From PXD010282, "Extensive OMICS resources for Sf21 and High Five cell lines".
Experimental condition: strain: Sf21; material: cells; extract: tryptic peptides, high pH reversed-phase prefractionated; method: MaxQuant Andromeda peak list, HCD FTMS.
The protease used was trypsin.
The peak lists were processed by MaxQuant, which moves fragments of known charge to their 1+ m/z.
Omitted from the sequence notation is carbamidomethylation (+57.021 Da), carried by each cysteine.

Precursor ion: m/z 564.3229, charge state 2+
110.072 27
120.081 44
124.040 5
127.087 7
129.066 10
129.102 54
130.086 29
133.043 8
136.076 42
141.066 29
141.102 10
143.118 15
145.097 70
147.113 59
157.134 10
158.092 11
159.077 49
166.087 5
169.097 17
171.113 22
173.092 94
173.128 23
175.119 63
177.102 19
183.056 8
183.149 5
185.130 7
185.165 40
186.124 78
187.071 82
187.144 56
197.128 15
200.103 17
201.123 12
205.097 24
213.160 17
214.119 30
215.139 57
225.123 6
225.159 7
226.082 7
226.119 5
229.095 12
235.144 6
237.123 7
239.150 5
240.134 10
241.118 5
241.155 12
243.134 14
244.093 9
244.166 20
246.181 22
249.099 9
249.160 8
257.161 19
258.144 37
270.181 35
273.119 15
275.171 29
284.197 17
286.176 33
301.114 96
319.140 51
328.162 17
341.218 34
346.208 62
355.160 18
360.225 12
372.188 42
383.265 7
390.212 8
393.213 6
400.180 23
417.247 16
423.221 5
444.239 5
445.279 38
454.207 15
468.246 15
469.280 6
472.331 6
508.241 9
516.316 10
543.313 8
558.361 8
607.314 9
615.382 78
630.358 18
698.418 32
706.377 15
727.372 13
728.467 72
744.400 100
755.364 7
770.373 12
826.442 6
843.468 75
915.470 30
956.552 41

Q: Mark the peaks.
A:
y1 147.113
y2 275.171
y3 346.208
y4 445.279
y5 558.361
y6 615.382
y7 728.467
b2 187.071
b3 301.114
b4 400.180
y1-H2O 129.102
y1-NH3 130.086
y2-H2O 257.161
y2-NH3 258.144
a2 159.077
a3 273.119
a4 372.188
internal VIG 270.181
internal IGI 284.197
internal GIVA 341.218
internal VIGI 383.265

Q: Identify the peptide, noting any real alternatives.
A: GENVIGIVAQK, probability 0.99

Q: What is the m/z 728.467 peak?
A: The ion observed at m/z 728.467 is y7. It represents the last 7 residues (IGIVAQK), charge 1+.

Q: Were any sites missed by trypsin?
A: Missed sites: 0.

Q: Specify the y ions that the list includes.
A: y1, y2, y3, y4, y5, y6 and y7.